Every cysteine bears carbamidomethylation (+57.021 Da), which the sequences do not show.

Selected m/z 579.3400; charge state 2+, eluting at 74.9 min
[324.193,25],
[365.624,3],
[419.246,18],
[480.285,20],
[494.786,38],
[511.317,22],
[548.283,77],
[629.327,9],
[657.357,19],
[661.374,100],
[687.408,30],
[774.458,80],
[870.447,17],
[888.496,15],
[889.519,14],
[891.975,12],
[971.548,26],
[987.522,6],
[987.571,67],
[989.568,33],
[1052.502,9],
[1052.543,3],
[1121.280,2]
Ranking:
* AVVNLLEMLR, 99%
Chemical formula: C51H92N14O14S; Calculated monoisotopic mass: 1156.6638 Da; Precursor mass error: +1.4 ppm; Backbone bonds with an ion: 5 of 9; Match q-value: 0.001; Protein: Eukaryotic translation initiation factor 3 subunit C (CHLRE_04g217550v5, A0A2K3DTD5); Residues: 316-325; Order taken from the database: A1-V2, L6-E7, M8-R10
Fragment matches: y3 +MLR at 419.246, y5 +LE at 661.374, y6 +L at 774.458, y7 +N at 888.496, y8 +V at 987.571, b5-NH3 at 480.285

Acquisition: Origin (species): Chlamydomonas reinhardtii. Recorded for this sample: material: purified mitochondria; extract: immunoprecipitation eluate. Proteolysis: trypsin. Instrument: Q Exactive.